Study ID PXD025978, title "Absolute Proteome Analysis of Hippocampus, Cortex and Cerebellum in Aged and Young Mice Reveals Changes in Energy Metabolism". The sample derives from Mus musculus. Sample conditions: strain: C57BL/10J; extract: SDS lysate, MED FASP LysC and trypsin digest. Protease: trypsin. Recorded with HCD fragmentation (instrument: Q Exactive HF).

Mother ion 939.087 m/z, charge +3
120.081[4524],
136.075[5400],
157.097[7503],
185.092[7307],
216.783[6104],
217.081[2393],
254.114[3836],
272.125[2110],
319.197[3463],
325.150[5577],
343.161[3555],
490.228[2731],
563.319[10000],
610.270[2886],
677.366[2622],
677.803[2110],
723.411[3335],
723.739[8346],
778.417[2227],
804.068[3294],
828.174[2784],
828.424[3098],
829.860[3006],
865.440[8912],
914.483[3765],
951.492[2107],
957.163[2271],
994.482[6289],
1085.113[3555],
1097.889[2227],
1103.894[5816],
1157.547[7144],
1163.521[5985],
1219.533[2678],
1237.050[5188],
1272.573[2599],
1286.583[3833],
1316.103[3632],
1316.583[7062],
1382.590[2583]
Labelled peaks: 319.197 [y3 +TAK] | 563.319 [y5 +PF] | 677.366 [y6 +N] | 778.417 [y7 +T] | 865.440 [y8 +S] | 994.482 [y9 +E] | 1157.547 [y10 +Y] | 1286.583 [y11 +E] | 1163.521 [y19^2] | 1237.050 [y20^2 +F] | 1272.573 [y21^2 +A] | 1316.103 [y22^2 +S] | 185.092 [b2 +SP] | 272.125 [b3 +S] | 343.161 [b4 +A] | 490.228 [b5 +F] | 1219.533 [b11] | 610.270 [b11^2] | 1382.590 [b12 +Y] | 829.860 [b14^2 +FE] | 254.114 [b3-H2O] | 325.150 [b4-H2O] | 157.097 [a2] | 217.081 [SE internal] | 120.081 [F immonium] | 136.075 [Y immonium]
Best hit: SPSAFSENRQDYFEYESTNPFTAK
Confidence: 99%
Other candidates: none
Mods: none | Chemical formula: C125H175N31O44 | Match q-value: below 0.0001 | Source protein: Rab11 family-interacting protein 2 (Rab11fip2, G3XA57) | Protein positions: 388-411 | Species: Mus musculus | Precursor neutral mass: 2814.239 Da | Residues whose order the peaks leave open: S1-P2, S6-D11, P20-F21, T22-K24